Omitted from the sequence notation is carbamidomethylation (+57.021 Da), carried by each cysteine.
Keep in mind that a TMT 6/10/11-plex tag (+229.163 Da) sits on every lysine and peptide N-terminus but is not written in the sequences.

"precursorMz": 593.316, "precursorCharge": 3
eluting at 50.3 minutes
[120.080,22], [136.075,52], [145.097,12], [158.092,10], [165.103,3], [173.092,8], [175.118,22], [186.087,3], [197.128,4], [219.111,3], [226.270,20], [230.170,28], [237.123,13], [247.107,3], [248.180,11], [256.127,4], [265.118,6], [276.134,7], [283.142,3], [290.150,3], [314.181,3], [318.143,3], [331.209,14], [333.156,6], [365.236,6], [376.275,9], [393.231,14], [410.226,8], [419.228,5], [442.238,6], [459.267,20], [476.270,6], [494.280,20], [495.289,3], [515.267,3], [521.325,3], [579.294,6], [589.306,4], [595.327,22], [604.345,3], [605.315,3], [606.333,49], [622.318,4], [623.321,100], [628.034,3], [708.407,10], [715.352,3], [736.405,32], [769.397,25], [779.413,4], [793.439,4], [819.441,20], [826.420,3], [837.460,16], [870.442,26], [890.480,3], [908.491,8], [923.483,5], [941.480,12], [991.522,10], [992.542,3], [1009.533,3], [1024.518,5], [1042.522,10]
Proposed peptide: YTEITATYFQGVR, very high, 99%
Modifications: only the fixed ones
Explained intensity: 84%
Residues whose order the peaks leave open: G11-V12
Peaks accounted for:
y1	175.12
y3	331.21
y4	459.27
y5	606.33
y6	769.40
y7	870.44
y8	941.48
y9	1042.52
b1	393.23
b2	494.28
b3	623.32
b4	736.41
b5	837.46
b6	908.49
b7	1009.53
y1-NH3	158.09
y3-NH3	314.18
y4-NH3	442.24
y5-NH3	589.31
y9-H2O	1024.52
b2-H2O	476.27
b3-H2O	605.32
b5-H2O	819.44
b6-H2O	890.48
b7-H2O	991.52
a1	365.24
a3	595.33
a4	708.41
internal TA-CO	145.10
internal TA	173.09
internal QG	186.09
internal TY-CO	237.12
internal TY-H2O	247.11
internal TY	265.12
internal FQ	276.13
internal FQG	333.16
imm(F)	120.08
imm(Y)	136.08
intact tag	230.17

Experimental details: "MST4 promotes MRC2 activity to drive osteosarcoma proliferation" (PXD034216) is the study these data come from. Derived from Homo sapiens. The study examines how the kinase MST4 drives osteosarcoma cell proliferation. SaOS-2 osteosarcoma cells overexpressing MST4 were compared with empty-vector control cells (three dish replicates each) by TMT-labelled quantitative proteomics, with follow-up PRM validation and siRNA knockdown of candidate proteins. Sample conditions: strain: SaOS-2; material: osteosarcoma cells; tmt mix: MST4 overexpression and empty vector control, three replicates each. Digest: trypsin. MS instrument: Orbitrap Fusion | fragmentation: HCD.